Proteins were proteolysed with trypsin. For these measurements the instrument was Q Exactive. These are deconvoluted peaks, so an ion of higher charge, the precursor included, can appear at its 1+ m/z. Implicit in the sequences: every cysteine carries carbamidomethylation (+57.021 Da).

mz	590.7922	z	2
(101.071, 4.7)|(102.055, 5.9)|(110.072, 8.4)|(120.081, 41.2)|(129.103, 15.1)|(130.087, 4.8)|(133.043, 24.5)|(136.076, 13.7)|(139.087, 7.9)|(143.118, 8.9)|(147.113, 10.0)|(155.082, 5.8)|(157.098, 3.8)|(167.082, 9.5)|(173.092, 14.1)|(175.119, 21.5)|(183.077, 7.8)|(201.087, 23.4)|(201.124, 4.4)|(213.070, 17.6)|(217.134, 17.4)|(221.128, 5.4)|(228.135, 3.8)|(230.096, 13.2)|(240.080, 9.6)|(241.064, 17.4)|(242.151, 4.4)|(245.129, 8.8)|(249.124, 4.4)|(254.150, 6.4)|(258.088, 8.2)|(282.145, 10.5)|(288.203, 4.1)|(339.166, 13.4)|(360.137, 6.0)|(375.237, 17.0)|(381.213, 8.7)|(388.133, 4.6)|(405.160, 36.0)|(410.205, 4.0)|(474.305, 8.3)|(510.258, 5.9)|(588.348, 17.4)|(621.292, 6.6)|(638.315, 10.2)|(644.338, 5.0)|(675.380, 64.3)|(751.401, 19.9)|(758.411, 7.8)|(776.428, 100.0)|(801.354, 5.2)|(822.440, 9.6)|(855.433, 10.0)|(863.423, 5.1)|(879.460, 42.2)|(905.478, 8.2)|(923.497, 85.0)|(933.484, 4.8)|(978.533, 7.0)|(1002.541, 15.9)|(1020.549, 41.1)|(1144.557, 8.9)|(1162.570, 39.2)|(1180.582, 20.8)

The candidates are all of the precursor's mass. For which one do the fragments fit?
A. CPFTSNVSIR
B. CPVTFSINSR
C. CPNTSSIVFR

It's A: CPFTSNVSIR.

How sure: 0.99
Fragment ions:
  175.119 y1
  288.203 y2
  375.237 y3
  474.305 y4
  588.348 y5
  675.380 y6
  776.428 y7
  923.497 y8
  1020.549 y9
  258.088 b2
  405.160 b3
  758.411 y7-H2O
  905.478 y8-H2O
  1002.541 y9-H2O
  240.080 b2-H2O
  133.043 a1
  230.096 a2
  1180.582 p
  201.124 int. SI
  217.134 int. PF-CO
  221.128 int. FT-CO
  245.129 int. PF
  249.124 int. FT
  120.081 imm F